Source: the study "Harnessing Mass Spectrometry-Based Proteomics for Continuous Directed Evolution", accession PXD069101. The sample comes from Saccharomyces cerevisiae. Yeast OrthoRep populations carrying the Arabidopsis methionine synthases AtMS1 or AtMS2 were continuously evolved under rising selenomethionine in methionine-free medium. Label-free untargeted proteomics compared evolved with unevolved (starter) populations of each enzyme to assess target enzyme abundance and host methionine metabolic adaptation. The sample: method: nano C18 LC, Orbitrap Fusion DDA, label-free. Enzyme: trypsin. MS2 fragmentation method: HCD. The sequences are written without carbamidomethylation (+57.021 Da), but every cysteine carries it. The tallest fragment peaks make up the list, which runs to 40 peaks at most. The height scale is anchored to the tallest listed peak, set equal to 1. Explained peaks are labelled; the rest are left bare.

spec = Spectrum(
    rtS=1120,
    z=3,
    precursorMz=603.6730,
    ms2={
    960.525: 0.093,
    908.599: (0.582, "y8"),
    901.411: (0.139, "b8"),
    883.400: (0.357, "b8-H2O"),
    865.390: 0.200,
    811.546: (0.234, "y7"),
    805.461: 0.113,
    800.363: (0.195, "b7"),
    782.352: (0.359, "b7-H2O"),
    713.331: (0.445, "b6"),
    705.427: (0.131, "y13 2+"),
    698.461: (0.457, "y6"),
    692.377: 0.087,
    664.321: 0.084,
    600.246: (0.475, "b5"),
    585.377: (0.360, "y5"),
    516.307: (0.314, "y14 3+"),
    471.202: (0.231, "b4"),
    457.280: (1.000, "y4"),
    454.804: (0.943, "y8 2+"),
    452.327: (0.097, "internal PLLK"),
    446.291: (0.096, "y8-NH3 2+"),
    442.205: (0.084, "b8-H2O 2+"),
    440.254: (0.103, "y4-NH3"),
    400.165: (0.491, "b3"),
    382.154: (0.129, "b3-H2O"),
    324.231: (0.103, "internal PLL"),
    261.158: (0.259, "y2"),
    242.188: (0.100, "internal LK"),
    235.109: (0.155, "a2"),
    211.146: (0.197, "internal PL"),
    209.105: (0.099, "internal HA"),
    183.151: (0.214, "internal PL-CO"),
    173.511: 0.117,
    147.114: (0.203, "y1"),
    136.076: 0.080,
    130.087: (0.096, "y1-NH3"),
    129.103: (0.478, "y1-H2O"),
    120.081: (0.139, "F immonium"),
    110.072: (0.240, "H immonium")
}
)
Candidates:
#1 DFHAELSTPLLKPVNK, 0.99
Molecular formula: C83H133N21O24
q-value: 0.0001
From protein: Homocitrate synthase, mitochondrial (LYS21, Q12122)
Precursor neutral mass: 1807.997 Da
Order taken from the database: D1-F2, P13-V14